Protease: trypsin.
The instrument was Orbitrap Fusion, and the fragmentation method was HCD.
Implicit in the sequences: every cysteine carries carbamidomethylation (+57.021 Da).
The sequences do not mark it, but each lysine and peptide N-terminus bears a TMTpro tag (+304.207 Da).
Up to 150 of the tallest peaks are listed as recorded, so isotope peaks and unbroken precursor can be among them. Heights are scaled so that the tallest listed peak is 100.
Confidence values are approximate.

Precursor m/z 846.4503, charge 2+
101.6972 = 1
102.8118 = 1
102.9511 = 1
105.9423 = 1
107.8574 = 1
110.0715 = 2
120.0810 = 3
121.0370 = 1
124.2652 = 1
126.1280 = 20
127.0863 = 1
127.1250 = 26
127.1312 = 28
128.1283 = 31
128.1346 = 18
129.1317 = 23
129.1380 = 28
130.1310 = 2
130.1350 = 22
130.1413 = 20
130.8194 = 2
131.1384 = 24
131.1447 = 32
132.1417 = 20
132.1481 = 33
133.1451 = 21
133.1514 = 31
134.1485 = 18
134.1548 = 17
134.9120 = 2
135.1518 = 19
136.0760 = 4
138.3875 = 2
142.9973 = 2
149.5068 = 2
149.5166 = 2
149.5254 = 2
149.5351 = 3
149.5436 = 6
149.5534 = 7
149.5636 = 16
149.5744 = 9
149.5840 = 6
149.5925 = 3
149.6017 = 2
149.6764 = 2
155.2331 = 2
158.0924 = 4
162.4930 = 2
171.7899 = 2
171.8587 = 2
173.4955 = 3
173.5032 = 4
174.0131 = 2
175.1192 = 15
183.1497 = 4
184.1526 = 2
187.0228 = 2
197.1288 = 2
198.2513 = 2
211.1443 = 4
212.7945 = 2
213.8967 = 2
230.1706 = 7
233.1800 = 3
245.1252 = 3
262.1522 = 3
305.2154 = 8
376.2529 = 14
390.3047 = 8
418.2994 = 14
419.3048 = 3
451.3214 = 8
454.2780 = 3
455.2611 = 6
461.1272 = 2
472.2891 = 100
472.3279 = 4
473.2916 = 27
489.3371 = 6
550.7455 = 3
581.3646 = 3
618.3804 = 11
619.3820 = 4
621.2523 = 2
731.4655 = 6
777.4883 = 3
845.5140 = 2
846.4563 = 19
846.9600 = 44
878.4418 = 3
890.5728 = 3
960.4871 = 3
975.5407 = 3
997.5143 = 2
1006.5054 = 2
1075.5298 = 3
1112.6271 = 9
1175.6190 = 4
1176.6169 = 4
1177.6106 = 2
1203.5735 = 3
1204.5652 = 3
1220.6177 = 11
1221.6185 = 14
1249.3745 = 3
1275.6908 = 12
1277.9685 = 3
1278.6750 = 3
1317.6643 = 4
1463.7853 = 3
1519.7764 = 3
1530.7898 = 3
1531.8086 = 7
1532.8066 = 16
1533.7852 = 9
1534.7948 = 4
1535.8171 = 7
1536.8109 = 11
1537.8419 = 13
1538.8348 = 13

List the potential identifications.
ALELNEMDPLSR (0.99)

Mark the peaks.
{"175.1192": "y_1", "262.1522": "y_2", "472.2891": "y_4", "1203.5735": "y_10", "376.2529": "b_1", "489.3371": "b_2", "618.3804": "b_3", "731.4655": "b_4", "1220.6177": "b_8", "1317.6643": "b_9", "158.0924": "y_1-NH3", "245.1252": "y_2-NH3", "454.2780": "y_4-H2O", "455.2611": "y_4-NH3", "846.4563": "parent^2", "305.2154": "tag ion", "126.1280": "reporter", "127.1250": "reporter", "127.1312": "reporter", "128.1283": "reporter", "128.1346": "reporter", "129.1317": "reporter", "129.1380": "reporter", "130.1310": "reporter", "130.1350": "reporter", "130.1413": "reporter", "131.1384": "reporter", "131.1447": "reporter", "132.1417": "reporter", "132.1481": "reporter", "133.1451": "reporter", "133.1514": "reporter", "134.1485": "reporter", "134.1548": "reporter", "135.1518": "reporter", "473.2916": "y_4+i", "619.3820": "b_3+i", "1221.6185": "b_8+i"}